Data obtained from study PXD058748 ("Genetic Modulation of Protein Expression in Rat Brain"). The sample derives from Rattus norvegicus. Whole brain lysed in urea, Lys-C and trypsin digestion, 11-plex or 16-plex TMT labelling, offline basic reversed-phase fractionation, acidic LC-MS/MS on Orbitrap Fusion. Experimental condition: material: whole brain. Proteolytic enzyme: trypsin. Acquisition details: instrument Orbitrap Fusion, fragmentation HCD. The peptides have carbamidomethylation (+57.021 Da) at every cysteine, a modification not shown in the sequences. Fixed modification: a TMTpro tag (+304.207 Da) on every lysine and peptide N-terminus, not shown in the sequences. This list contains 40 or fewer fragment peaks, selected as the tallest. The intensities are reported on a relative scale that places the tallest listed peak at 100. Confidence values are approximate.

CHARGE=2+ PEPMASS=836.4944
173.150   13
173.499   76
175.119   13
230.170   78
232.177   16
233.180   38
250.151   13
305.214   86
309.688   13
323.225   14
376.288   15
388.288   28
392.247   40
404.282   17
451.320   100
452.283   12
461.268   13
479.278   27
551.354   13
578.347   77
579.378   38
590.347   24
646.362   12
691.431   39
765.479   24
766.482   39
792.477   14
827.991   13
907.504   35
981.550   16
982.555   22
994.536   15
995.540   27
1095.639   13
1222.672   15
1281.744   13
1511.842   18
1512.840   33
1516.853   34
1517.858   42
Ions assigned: y1 +K at 451.320, y2 +Q at 579.378, y4 +SV at 765.479, y6 +TD at 981.550, b1 +S at 392.247, b2 +S at 479.278, b3 +V at 578.347, b4 +I at 691.431, b5 +T at 792.477, b6 +D at 907.504, b7 +S at 994.536, b2-H2O at 461.268, whole tag at 305.214
Best match: SSVITDSVQK [99%]
Mods: only the fixed ones
Elemental formula: C60[13C]14H128N14[15N]4O24
Matched intensity: 44%
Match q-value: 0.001
Protein match: Similar to A-kinase anchor protein 11 (Protein kinase A-anchoring protein 11) (PRKA11) (A kinase anchor protein 220 kDa) (AKAP 220) (HAKAP220) (Akap11, A6HTX6)
Measured neutral mass: 1670.974 Da